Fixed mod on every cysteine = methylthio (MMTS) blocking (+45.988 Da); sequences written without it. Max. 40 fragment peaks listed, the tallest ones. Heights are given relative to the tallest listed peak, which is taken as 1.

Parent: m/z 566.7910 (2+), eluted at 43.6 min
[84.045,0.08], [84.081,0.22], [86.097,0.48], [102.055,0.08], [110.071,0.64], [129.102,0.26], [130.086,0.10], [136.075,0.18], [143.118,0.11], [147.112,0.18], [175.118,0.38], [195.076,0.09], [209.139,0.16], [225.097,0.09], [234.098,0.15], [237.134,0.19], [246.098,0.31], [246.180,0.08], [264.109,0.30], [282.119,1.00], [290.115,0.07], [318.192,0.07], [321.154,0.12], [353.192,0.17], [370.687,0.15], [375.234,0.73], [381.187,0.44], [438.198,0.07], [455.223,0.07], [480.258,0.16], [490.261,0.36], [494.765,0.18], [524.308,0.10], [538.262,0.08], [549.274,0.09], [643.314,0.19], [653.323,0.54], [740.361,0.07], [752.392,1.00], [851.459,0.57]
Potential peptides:
1. GSHVVYN[Deamidated]SIR (prob. 0.99)
Formula: C49H77N15O16; Calculated mass: 1131.5673 Da; Share of listed intensity explained: 75%; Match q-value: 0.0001; Taxon: Saccharomyces cerevisiae; Observed mass: 1131.567 Da; Stretches of unproven order: G1-S2, S8-I9
Annotation: 86.097 Imm-L/I, 110.071 Imm-H, 136.075 Imm-Y, 175.118 y1, 209.139 int(HV-28), 225.097 int(SH), 237.134 int(HV), 264.109 b3-18, 282.119 b3, 353.192 a4, 375.234 y3, 381.187 b4, 480.258 b5, 490.261 y4, 494.765 y8(2+), 643.314 b6, 653.323 y5, 752.392 y6, 851.459 y7

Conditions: Taxon: Saccharomyces cerevisiae. Recorded for this sample: material: whole cell lysate, affinity pulldown eluate; medium: YPD; time: mid-exponential phase. Proteins were proteolysed with trypsin. For these measurements the instrument was Q Exactive.